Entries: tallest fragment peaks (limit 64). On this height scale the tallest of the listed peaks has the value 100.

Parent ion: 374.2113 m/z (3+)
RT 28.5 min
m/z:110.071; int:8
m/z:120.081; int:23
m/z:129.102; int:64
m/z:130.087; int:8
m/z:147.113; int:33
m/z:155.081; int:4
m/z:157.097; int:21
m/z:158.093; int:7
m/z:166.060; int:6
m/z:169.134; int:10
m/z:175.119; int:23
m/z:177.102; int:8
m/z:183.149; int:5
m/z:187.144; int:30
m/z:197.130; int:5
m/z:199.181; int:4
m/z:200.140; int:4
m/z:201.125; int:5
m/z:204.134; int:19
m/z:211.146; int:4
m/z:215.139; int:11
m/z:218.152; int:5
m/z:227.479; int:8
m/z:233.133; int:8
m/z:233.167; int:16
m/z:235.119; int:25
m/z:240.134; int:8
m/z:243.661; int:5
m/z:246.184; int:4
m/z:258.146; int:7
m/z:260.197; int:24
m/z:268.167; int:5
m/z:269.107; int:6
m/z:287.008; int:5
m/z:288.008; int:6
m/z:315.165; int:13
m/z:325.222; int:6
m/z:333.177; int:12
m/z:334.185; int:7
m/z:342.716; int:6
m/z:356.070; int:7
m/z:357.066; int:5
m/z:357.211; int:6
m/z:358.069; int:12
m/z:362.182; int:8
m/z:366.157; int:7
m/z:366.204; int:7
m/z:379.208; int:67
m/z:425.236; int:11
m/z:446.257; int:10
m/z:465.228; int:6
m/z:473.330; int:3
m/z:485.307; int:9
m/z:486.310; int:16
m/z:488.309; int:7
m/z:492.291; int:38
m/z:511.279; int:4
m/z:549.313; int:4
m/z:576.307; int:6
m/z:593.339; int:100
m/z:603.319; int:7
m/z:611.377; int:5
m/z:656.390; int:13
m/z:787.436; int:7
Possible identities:
1) VPHMPLIEGK - near certain
Chemical formula: C51H85N13O13S
Theoretical neutral mass: 1119.6111 Da
Error: +0.9 ppm
Backbone bonds with an ion: 8 of 9
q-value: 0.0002
Source protein: Protein 4.1 (EPB41L2, A0A3Q1LWK1)
Species: Bos taurus
Observed mass: 1119.612 Da
Annotation: y1-18 = 129.102, y1 = 147.113, y2 = 204.134, y3-18 = 315.165, y6 = 656.390, y3 = 333.177, a2 = 169.134, y4 = 446.257, immonium H = 110.071, y1-17 = 130.087, b3 = 334.185, y7 = 787.436, b4 = 465.228, b2 = 197.130, y9^2 = 511.279

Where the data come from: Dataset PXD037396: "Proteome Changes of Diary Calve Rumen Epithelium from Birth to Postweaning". Sample from Bos taurus. Recorded for this sample: strain: Holstein; material: rumen epithelium. The sample was digested using trypsin. Acquisition: HCD on Q Exactive HF.